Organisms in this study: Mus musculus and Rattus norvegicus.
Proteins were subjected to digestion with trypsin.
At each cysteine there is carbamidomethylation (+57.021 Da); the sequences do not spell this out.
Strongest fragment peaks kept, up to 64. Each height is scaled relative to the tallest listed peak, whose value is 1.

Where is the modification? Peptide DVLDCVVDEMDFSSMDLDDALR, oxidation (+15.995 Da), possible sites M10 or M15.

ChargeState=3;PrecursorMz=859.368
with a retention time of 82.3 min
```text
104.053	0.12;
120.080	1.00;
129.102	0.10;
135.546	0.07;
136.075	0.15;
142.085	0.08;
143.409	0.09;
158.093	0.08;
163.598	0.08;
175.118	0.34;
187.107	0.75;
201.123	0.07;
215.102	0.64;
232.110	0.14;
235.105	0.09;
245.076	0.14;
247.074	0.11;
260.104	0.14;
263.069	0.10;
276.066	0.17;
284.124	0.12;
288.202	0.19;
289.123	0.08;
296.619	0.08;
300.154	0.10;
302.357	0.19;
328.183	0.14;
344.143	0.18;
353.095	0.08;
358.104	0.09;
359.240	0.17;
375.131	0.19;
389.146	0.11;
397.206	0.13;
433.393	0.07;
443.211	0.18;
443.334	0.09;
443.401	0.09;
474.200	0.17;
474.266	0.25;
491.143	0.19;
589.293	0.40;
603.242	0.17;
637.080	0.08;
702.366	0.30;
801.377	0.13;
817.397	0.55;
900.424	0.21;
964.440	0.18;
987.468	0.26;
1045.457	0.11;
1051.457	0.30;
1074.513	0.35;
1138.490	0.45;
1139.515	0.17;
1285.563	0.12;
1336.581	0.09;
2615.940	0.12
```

Checked against y8 at 964.440, y9 at 1051.457 and y10 at 1138.490: M15 fits, no fit for M10. Position of the modification: M15. Written out: DVLDCVVDEMDFSSM[Oxidation]DLDDALR.

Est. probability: 0.99
Marked peaks:
| m/z | ion |
|---|---|
| 104.053 | imm(M) |
| 120.080 | imm(F) |
| 158.093 | y1-NH3 |
| 175.118 | y1 |
| 187.107 | a2 |
| 215.102 | b2 |
| 232.110 | int(CV-CO) |
| 235.105 | int(FS) |
| 245.076 | int(DE) |
| 247.074 | int(MD) |
| 260.104 | int(CV) |
| 263.069 | int(M[Oxidation]D) |
| 276.066 | int(DC) |
| 288.202 | y2 |
| 300.154 | int(DAL) |
| 328.183 | b3 |
| 344.143 | int(VDE) |
| 359.240 | y3 |
| 375.131 | int(DCV) |
| 389.146 | int(LDC) |
| 443.211 | b4 |
| 474.200 | y8-NH3²⁺ |
| 474.266 | y4 |
| 491.143 | int(DEMD) |
| 589.293 | y5 |
| 603.242 | b5 |
| 702.366 | y6 |
| 801.377 | b7 |
| 817.397 | y7 |
| 900.424 | y8-CH4SO |
| 964.440 | y8 |
| 987.468 | y9-CH4SO |
| 1045.457 | b9 |
| 1051.457 | y9 |
| 1074.513 | y10-CH4SO |
| 1138.490 | y10 |
| 1285.563 | y11 |
| 1336.581 | y12-CH4SO |